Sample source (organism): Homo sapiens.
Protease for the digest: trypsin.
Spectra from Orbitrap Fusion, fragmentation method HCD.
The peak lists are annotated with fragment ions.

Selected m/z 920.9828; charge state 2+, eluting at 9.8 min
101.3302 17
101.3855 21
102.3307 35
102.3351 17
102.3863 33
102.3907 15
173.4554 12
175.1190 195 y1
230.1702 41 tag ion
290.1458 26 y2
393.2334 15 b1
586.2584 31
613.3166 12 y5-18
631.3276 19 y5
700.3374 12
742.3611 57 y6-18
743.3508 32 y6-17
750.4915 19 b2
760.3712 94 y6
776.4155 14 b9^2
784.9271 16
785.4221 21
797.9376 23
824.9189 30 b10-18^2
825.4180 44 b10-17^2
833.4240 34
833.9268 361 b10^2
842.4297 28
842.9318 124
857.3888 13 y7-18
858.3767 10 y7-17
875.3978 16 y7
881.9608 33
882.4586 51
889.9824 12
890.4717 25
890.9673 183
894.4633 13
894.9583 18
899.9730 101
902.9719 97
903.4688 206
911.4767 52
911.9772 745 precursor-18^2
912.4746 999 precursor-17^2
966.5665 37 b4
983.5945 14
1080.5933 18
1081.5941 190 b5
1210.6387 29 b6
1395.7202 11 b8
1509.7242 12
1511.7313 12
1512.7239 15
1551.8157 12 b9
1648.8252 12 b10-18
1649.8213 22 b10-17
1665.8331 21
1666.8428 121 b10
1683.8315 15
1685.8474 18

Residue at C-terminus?
It is arginine (R).

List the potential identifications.
(+229.16)-YK(+229.16)SEDEANRDR, probability 99%

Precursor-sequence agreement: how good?
The m/z calculates to 920.9813, so the error is +1.6 ppm.